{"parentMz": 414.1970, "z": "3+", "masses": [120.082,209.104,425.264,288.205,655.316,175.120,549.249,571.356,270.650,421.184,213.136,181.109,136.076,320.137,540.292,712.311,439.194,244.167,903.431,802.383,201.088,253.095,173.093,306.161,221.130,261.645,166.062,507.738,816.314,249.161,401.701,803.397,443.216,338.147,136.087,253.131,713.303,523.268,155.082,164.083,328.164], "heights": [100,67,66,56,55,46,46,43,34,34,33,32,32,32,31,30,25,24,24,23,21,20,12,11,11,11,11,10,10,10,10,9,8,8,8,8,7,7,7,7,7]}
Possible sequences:
- HAETFDDHLR | very high, 99%
Monoisotopic mass: 1239.5632 Da; Error: +4.8 ppm; Explained intensity: 75%; Precursor neutral mass: 1239.569 Da
Fragment matches: immonium F at 120.082, b2 at 209.104, y3 at 425.264, y2 at 288.205, y5 at 655.316, y1 at 175.120, y4^2 at 270.650, b4-H2O at 421.184, y3^2 at 213.136, a2 at 181.109, b3-H2O at 320.137, y4 at 540.292, b4 at 439.194, y7 at 903.431, y6 at 802.383, AE internal at 201.088, DH internal at 253.095, AE-CO internal at 173.093, y4-H2O^2 at 261.645, y8-H2O^2 at 507.738, b7 at 816.314, y6^2 at 401.701, y7-H2O^2 at 443.216, b3 at 338.147, y4-NH3 at 523.268, y5^2 at 328.164

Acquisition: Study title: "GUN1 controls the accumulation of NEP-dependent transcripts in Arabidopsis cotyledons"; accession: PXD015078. Sample from Arabidopsis thaliana. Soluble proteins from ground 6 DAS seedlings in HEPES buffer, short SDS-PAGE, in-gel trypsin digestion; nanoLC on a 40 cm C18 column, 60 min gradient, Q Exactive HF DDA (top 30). The digesting enzyme was trypsin.